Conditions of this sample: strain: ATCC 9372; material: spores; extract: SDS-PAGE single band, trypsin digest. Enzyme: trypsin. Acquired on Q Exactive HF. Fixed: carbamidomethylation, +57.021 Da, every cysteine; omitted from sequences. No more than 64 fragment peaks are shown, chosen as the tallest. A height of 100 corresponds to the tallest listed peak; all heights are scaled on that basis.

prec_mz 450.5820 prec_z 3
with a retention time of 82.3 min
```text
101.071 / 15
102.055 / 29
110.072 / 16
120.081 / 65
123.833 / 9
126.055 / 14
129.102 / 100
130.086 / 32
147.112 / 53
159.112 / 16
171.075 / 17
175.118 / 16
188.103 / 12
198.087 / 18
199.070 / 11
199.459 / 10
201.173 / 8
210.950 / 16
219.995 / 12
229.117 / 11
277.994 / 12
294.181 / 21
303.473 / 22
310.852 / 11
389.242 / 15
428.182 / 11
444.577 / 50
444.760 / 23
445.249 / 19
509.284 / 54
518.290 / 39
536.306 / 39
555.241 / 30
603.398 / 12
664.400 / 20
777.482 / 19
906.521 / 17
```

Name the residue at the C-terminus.
Lysine [K].

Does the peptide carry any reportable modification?
No, nothing to report.

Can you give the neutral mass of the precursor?
Computed: 1348.724 Da. Method: (m/z − 1.00728) × 3.

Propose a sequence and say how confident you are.
QSVEEIKELFK
Certainty: 99%

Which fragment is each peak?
[(101.071, "a1+"), (102.055, "immonium E"), (120.081, "immonium F"), (129.102, "y1-H2O+"), (130.086, "y1-NH3+"), (147.112, "y1+"), (188.103, "a2+"), (198.087, "b2-H2O+"), (199.070, "b2-NH3+"), (229.117, "int VE"), (294.181, "y2+"), (389.242, "y6++"), (444.577, "p-H2O+++"), (444.760, "y7-H2O++"), (445.249, "y7-NH3++"), (509.284, "y8-H2O++"), (518.290, "y8++"), (536.306, "y4+"), (555.241, "b5-H2O+"), (664.400, "y5+"), (777.482, "y6+"), (906.521, "y7+")]